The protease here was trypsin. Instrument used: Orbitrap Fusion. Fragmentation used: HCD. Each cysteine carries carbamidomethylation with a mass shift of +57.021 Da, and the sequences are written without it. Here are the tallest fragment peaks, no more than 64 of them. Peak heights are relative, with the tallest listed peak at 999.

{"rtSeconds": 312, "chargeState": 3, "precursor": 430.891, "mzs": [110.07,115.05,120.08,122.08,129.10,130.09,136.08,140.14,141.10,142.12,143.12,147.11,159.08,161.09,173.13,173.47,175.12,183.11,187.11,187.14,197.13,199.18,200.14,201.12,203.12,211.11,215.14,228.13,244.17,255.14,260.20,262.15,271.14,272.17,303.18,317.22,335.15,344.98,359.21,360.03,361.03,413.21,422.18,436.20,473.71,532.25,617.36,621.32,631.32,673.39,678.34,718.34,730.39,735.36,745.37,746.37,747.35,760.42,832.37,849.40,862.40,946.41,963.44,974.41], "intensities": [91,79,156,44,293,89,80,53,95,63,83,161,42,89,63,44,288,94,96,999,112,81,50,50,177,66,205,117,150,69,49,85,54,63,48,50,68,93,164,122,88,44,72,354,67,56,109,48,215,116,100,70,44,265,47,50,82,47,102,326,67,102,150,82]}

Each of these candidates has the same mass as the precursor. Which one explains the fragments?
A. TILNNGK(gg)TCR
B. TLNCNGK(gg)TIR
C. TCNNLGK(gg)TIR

A - TILNNGK(gg)TCR. The b and y ion matches total 8 for A, 2 for B and 1 for C.

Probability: 99%
Identified fragments: 175.12 y1; 335.15 y2; 436.20 y3; 678.34 y4; 735.36 y5; 849.40 y6; 963.44 y7; 215.14 b2; 832.37 y6-NH3; 946.41 y7-NH3; 473.71 y7-NH3++; 197.13 b2-H2O; 187.14 a2; 200.14 internal LN-CO; 228.13 internal LN